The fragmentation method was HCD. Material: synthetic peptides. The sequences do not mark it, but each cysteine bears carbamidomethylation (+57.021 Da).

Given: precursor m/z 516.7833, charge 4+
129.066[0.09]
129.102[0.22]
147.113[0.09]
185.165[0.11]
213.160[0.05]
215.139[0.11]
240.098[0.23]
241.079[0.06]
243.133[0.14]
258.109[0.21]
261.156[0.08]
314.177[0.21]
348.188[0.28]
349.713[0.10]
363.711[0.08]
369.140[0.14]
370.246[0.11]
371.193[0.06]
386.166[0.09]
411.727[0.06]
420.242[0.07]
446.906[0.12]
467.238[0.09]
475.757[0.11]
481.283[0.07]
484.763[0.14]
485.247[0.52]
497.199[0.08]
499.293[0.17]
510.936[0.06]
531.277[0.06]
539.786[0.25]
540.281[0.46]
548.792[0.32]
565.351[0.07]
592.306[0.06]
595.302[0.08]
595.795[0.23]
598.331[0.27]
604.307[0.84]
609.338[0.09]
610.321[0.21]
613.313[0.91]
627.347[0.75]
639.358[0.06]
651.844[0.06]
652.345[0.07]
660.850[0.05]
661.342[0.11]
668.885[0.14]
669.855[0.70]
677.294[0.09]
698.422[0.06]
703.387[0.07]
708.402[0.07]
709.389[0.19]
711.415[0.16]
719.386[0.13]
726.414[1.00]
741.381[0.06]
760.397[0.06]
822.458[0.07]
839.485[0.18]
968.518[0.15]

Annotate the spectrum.
y(1) +K (147.113) | y(2) +N (261.156) | y(3) +S (348.188) | y(4) +H (485.247) | y(5) +I (598.331) | y(6) +L (711.415) | y(7)++ +Q (420.242) | y(8) +E (968.518) | y(8)++ (484.763) | y(9)++ +Q (548.792) | y(11)++ +IE (669.855) | y(11)+++ (446.906) | y(12)++ +V (719.386) | b(3) +KLQ (370.246) | b(4) +E (499.293) | b(5) +Q (627.347) | b(5)++ (314.177) | b(6) +V (726.414) | b(6)++ (363.711) | y(1)-H2O (129.102) | y(4)-H2O (467.238) | y(7)-NH3++ (411.727) | y(8)-H2O++ (475.757) | y(9)-H2O++ (539.786) | y(10)-H2O++ (604.307) | y(11)-H2O++ (660.850) | y(11)-NH3++ (661.342) | b(5)-H2O (609.338) | b(5)-NH3 (610.321) | b(6)-H2O (708.402) | b(6)-NH3 (709.389) | a(6) (698.422) | internal-VI-CO (185.165) | internal-VI (213.160) | internal-IE-CO (215.139) | internal-QE-H2O (240.098) | internal-IE (243.133) | internal-QE (258.109) | internal-LQE (371.193) | internal-QEQ (386.166)

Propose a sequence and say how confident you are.
* KLQEQVIEQEQLIHSNK - almost certain, 99%

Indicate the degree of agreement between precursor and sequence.
With a calculated m/z of 516.7826, the error comes to +1.4 ppm.

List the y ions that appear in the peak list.
y1, y2, y3, y4, y5, y6, y7, y8, y9, y11 and y12.

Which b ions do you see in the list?
b3, b4, b5 and b6.